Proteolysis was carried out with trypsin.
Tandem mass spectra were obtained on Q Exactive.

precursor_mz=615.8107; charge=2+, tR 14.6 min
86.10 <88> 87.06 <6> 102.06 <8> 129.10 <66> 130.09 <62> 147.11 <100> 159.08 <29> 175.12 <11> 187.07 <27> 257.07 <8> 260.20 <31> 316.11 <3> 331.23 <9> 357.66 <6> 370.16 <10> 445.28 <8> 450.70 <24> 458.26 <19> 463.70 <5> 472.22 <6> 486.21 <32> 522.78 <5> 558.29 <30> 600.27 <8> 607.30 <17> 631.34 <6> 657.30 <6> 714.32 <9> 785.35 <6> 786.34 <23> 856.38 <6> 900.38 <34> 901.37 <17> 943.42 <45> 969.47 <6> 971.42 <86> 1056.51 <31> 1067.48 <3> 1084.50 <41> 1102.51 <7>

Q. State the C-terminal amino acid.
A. Lysine, i.e. K.

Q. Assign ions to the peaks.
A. 147.11 is y1; 86.10 is immonium L/I; 971.42 is b9; 129.10 is y1-H2O; 130.09 is y1-NH3; 943.42 is a9; 1084.50 is b10; 900.38 is b8; 486.21 is b9 2+; 260.20 is y2; 1056.51 is a10; 558.29 is y10 2+; 159.08 is a2; 187.07 is b2; 450.70 is b8 2+; 786.34 is b7; 458.26 is y8 2+; 607.30 is precursor-NH3 2+; 331.23 is y3; 600.27 is b5; 102.06 is immonium E; 445.28 is y4; 631.34 is y6; 87.06 is immonium N; 522.78 is y9 2+; 316.11 is b3; 1067.48 is b10-NH3

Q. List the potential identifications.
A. DAEQRGENALK
Estimated confidence: 0.99

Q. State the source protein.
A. Keratin, type II cytoskeletal 1 (KRT1, P04264, Homo sapiens), residues 428 to 438.